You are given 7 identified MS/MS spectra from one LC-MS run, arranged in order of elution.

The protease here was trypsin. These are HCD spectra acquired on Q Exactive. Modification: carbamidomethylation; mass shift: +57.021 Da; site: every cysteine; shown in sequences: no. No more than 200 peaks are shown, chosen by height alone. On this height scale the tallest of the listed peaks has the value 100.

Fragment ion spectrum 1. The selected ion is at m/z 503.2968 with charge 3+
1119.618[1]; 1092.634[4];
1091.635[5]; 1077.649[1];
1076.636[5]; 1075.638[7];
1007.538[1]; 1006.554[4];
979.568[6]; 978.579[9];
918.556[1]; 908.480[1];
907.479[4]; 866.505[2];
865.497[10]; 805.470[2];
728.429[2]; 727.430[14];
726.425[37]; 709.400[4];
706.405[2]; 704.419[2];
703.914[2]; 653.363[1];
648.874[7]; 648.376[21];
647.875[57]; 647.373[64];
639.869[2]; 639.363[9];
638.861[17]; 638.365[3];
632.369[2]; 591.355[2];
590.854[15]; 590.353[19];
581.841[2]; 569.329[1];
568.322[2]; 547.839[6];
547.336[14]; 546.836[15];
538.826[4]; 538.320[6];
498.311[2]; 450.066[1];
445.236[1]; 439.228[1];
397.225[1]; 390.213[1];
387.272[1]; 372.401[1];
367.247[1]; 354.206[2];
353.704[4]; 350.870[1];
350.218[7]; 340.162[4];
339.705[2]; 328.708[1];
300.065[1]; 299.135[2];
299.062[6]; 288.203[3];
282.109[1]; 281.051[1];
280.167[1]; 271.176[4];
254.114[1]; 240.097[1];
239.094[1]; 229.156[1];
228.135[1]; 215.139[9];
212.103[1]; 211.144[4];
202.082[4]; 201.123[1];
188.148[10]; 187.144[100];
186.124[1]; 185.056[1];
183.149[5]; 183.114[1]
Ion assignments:
288.20 y2 +IR
387.27 y3 +V
726.43 y6 +PNQ
498.31 y8^2+ +LR
546.84 y9^2+ +P
590.35 y10^2+ +S
647.37 y11^2+ +N
703.91 y12^2+ +I
215.14 b2 +TI
271.18 y2-NH3
709.40 y6-NH3
865.50 y7-NH3
978.58 y8-NH3
1075.64 y9-NH3
538.32 y9-NH3^2+
581.84 y10-NH3^2+
638.37 y11-H2O^2+
638.86 y11-NH3^2+
187.14 a2
183.15 int. PL-CO
202.08 int. NS
211.14 int. PL
212.10 int. PN
228.14 int. IN
299.14 int. NSP
340.16 int. PNQ
367.25 int. PLR
439.23 int. PNQV
706.41 int. PLRPNQ
188.15 a2 M+1
538.83 y9-NH3^2+ M+1
547.34 y9^2+ M+1
547.84 y9^2+ M+2
590.85 y10^2+ M+1
591.36 y10^2+ M+2
639.36 y11-NH3^2+ M+1
639.87 y11-NH3^2+ M+2
647.88 y11^2+ M+1
648.38 y11^2+ M+2
648.87 y11^2+ M+3
704.42 y12^2+ M+1
727.43 y6 M+1
728.43 y6 M+2
866.51 y7-NH3 M+1
1076.64 y9-NH3 M+1
ID: TINSPLRPNQVIR, secure, 99%
PTMs: none
Molecular formula: C65H114N22O19
Calculated mass: 1506.8631 Da
Explained intensity: 87%
Cleavages seen: 8 of 12

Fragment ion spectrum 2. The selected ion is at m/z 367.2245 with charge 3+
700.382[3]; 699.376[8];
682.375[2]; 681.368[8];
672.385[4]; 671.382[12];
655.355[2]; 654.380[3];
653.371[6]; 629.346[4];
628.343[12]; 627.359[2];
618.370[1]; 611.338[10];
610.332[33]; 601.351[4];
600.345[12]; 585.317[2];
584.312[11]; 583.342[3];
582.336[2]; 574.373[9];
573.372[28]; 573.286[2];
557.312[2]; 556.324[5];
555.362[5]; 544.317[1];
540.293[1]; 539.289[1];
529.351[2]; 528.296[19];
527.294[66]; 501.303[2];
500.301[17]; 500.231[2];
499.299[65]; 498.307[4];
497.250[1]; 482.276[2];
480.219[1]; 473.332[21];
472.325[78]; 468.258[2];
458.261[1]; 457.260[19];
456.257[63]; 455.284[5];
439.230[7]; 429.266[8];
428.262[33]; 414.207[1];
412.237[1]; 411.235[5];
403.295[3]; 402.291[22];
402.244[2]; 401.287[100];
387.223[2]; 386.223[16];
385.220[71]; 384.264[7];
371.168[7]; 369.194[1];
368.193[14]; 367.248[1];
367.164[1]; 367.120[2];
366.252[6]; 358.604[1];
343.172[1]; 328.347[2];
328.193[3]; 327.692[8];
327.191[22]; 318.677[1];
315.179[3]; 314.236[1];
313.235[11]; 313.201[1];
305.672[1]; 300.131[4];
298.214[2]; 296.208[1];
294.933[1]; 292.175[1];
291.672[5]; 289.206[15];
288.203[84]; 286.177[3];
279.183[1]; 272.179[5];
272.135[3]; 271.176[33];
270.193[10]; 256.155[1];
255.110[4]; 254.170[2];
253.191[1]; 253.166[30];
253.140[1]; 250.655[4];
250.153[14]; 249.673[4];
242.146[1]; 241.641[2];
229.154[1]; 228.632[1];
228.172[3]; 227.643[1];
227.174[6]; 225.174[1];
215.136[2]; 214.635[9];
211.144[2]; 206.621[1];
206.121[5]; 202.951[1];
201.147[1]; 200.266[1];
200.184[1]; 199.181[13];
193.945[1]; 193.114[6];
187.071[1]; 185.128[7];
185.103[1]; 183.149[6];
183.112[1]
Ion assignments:
288.20 y2 +LR
401.29 y3 +L
201.15 y3^2+
472.33 y4 +A
270.19 b2 +RL
428.26 b4 +TG
214.64 b4^2+
499.30 b5 +A
250.15 b5^2+
628.34 b6 +E
699.38 b7 +A
271.18 y2-NH3
384.26 y3-NH3
253.17 b2-NH3
411.24 b4-NH3
206.12 b4-NH3^2+
482.28 b5-NH3
241.64 b5-NH3^2+
610.33 b6-H2O
305.67 b6-H2O^2+
681.37 b7-H2O
600.35 a6
671.38 a7
185.13 int. AL
199.18 int. LL-CO
227.17 int. LL
298.21 int. ALL
200.18 int. LL-CO M+1
206.62 b4-NH3^2+ M+1
215.14 b4^2+ M+1
250.66 b5^2+ M+1
254.17 b2-NH3 M+1
272.18 y2-NH3 M+1
289.21 y2 M+1
402.29 y3 M+1
403.30 y3 M+2
412.24 b4-NH3 M+1
429.27 b4 M+1
473.33 y4 M+1
500.30 b5 M+1
501.30 b5 M+2
601.35 a6 M+1
611.34 b6-H2O M+1
629.35 b6 M+1
672.39 a7 M+1
682.38 b7-H2O M+1
700.38 b7 M+1
ID: RLTGAEALLR, secure, 99%
PTMs: none
Molecular formula: C47H86N16O14
Calculated mass: 1098.6509 Da
Explained intensity: 58%
Cleavages seen: 6 of 9

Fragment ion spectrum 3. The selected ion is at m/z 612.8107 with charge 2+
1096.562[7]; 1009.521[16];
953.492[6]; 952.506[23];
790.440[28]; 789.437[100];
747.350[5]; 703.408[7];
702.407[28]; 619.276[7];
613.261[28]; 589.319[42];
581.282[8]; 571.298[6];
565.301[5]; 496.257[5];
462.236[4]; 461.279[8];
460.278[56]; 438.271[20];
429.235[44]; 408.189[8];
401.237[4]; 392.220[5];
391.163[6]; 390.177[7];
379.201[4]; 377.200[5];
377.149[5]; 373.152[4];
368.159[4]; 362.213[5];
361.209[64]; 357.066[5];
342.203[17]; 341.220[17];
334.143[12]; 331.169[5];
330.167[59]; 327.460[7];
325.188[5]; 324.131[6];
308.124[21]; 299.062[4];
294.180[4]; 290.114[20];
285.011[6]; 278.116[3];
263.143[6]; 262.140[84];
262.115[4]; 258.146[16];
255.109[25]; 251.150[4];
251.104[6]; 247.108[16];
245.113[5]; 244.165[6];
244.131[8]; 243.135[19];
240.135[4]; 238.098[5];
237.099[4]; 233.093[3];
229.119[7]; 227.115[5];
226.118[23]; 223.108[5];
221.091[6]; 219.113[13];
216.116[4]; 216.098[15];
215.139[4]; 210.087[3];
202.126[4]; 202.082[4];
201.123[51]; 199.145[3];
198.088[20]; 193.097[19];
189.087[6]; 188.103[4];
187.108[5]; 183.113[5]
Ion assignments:
262.14 y2 +DK
361.21 y3 +V
460.28 y4 +V
589.32 y5 +E
702.41 y6 +L
789.44 y7 +S
952.51 y8 +Y
1009.52 y9 +G
1096.56 y10 +S
216.10 b3 +GAS
244.13 y2-H2O
245.11 y2-NH3
496.26 y9-H2O^2+
198.09 b3-H2O
255.11 b4-H2O
188.10 a3
183.11 int. SL-H2O
193.10 int. GY-CO
199.15 int. VV
201.12 int. SL
215.14 int. LE-CO
221.09 int. GY
223.11 int. YS-CO
229.12 int. EV
233.09 int. YS-H2O
243.14 int. LE
251.10 int. YS
290.11 int. SGY-H2O
308.12 int. SGY
330.17 int. SLE
342.20 int. LEV
429.24 int. SLEV
202.13 int. SL M+1
263.14 y2 M+1
331.17 int. SLE M+1
362.21 y3 M+1
461.28 y4 M+1
703.41 y6 M+1
790.44 y7 M+1
ID: GASGYSLEVVDK, secure, 99%
PTMs: none
Molecular formula: C53H85N13O20
Calculated mass: 1223.6034 Da
Explained intensity: 72%
Cleavages seen: 9 of 11

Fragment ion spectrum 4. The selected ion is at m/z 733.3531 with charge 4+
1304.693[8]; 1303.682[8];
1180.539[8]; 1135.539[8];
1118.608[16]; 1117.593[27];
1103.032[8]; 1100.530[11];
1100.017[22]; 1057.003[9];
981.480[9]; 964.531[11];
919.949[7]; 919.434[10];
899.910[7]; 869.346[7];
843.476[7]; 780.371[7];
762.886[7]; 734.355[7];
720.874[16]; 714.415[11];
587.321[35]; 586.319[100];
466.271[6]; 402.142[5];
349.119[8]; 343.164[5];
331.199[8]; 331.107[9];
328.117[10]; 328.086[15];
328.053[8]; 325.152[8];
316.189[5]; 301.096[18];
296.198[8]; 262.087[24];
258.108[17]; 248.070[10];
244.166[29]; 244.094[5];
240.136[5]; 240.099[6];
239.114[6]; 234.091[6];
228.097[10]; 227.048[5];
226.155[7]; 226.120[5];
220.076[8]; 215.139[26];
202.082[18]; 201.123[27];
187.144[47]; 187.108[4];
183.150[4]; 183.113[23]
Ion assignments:
244.17 y2 +PK
331.20 y3 +S
586.32 y6 +PGT
714.42 y7 +K
1117.59 y10 +FQQ
1303.68 y11 +W
720.87 y12^2+ +H
919.43 y15^2+ +SYM(+15.99)
201.12 b2 +VT
1180.54 b12
226.16 y2-H2O
183.11 b2-H2O
296.20 b3-H2O
316.19 int. TIT
331.11 int. TCS-H2O
343.16 int. PGTS
349.12 int. TCS
587.32 y6 M+1
1304.69 y11 M+1
ID: VTITCSASSSVSYM(+15.99)HWFQQKPGTSPK, probable, 90%
PTMs: oxidation on M14
Molecular formula: C128H196N34O41S2
Calculated mass: 2929.3739 Da
Explained intensity: 46%
Cleavages seen: 10 of 25

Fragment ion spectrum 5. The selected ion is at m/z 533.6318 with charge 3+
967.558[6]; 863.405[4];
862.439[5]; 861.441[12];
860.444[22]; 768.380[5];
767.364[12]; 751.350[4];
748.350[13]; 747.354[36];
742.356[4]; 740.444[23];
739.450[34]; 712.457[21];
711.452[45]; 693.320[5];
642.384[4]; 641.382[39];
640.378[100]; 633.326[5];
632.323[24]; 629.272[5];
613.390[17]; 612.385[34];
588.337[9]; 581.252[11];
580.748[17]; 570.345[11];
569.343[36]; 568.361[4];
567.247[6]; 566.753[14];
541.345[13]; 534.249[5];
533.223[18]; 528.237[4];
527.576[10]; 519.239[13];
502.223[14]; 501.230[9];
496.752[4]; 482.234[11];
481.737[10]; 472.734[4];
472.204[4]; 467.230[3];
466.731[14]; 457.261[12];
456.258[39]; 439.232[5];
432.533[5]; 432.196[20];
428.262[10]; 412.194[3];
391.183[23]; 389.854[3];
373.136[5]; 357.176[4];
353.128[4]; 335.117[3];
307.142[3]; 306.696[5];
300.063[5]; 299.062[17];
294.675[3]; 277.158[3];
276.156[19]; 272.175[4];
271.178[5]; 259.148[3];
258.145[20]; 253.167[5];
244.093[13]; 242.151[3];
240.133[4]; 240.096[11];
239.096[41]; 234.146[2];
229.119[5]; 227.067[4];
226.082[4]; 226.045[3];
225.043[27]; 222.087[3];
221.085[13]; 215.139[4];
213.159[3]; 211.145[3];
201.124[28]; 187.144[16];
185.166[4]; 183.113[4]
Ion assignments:
276.16 y2 +EK
391.18 y3 +D
519.24 y4 +Q
632.32 y5 +I
747.35 y6 +D
860.44 y7 +L
456.26 b4
569.34 b5 +I
640.38 b6 +A
739.45 b7 +V
967.56 b9 +LD
258.15 y2-H2O
501.23 y4-H2O
253.17 b2-NH3
439.23 b4-NH3
428.26 a4
541.35 a5
612.39 a6
711.45 a7
185.17 int. VL-CO
201.12 int. LD-CO
213.16 int. VL
229.12 int. LD
242.15 int. IQ
244.09 int. QD
357.18 int. DIQ
373.14 int. QDE
472.20 int. DIQD
259.15 y2-H2O M+1
277.16 y2 M+1
457.26 b4 M+1
570.35 b5 M+1
613.39 a6 M+1
633.33 y5 M+1
641.38 b6 M+1
642.38 b6 M+2
712.46 a7 M+1
861.44 y7 M+1
862.44 y7 M+2
ID: LRGEIAVLDIQDEK, secure, 99%
PTMs: none
Molecular formula: C69H119N19O24
Calculated mass: 1597.8675 Da
Explained intensity: 60%
Cleavages seen: 9 of 13

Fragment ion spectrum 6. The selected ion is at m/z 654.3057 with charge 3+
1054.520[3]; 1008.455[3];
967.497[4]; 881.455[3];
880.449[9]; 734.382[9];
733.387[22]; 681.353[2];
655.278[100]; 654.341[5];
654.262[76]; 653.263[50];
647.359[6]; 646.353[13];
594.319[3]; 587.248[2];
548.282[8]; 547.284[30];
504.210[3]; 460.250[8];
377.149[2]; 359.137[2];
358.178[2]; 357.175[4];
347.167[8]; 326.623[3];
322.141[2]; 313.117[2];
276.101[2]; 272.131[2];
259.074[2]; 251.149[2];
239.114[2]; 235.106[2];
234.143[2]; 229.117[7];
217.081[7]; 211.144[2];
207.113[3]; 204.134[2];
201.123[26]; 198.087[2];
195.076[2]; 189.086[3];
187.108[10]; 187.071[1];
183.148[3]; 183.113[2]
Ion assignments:
347.17 y3 +GDR
460.25 y4 +L
547.28 y5 +S
646.35 y6 +V
733.39 y7 +S
880.45 y8 +F
1054.52 y10 +SS
229.12 b2 +DI
357.18 b3 +Q
504.21 b4 +M(+15.99)
272.13 y2-H2O
587.25 b5-H2O
201.12 a2
187.11 int. SV
207.11 int. SF-CO
235.11 int. SF
276.10 int. QM(+15.99)
322.14 int. SSF
359.14 int. QM(+15.99)T-H2O
377.15 int. QM(+15.99)T
647.36 y6 M+1
881.46 y8 M+1
ID: DIQM(+15.99)TQSSSSFSVSLGDR, secure, 99%
PTMs: oxidation on M4
Molecular formula: C79H129N23O33S
Calculated mass: 1959.8844 Da
Explained intensity: 36%
Cleavages seen: 10 of 17

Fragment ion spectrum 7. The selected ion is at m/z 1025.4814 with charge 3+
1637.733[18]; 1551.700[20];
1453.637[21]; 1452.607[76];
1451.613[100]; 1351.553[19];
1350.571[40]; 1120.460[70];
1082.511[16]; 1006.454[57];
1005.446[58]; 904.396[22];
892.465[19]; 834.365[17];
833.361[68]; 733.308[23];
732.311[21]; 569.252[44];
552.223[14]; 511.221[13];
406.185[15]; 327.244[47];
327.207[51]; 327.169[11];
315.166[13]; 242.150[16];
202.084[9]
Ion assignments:
406.19 y3 +CAR
569.25 y4 +Y
732.31 y5 +Y
833.36 y6 +T
904.40 y7 +A
1005.45 y8 +T
1120.46 y9 +D
1350.57 y11 +TE
1451.61 y12 +T
1637.73 y14 +SV
1082.51 b9
552.22 y4-NH3
202.08 int. NS
242.15 int. LQ
315.17 int. LNS
834.37 y6 M+1
1006.45 y8 M+1
1452.61 y12 M+1
ID: DTSKDQFFLQLNSVTTEDTATYYCAR, probable, 85%; else DTSKNQFFLQLNSVTTEDTATYYCAR selected as M+1, outside chance, 5%
More than one peptide fits the precursor and some of the fragments.
PTMs: only the fixed ones
Molecular formula: C133H200N34O48S
Calculated mass: 3073.3975 Da
Explained intensity: 75%
Cleavages seen: 11 of 25